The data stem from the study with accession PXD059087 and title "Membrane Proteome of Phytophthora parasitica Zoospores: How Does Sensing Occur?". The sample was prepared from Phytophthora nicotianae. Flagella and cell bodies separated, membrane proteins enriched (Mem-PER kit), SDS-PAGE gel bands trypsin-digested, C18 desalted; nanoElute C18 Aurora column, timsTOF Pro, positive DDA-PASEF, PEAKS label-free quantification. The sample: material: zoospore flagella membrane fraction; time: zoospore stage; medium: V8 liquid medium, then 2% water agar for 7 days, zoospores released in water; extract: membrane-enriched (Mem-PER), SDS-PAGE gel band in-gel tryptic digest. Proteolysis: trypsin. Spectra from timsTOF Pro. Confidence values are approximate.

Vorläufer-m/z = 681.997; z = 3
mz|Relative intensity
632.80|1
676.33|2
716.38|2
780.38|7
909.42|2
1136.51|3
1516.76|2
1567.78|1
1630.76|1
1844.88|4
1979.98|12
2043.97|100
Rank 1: AQDVDHELPMKPITM[Oxidation]M[Oxidation]R
Certainty: probable
Elemental formula: C85H142N24O28S3
Monoisotopic mass: 2042.9588 Da
Explained intensity: 86%
Bonds covered: 3 of 16
Neutral mass: 2042.969 Da
Identified fragments: 2043.97 is p; 780.38 is y6; 1844.88 is y15; 1136.51 is b10; 716.38 is y6-CH4SO; 632.80 is b11++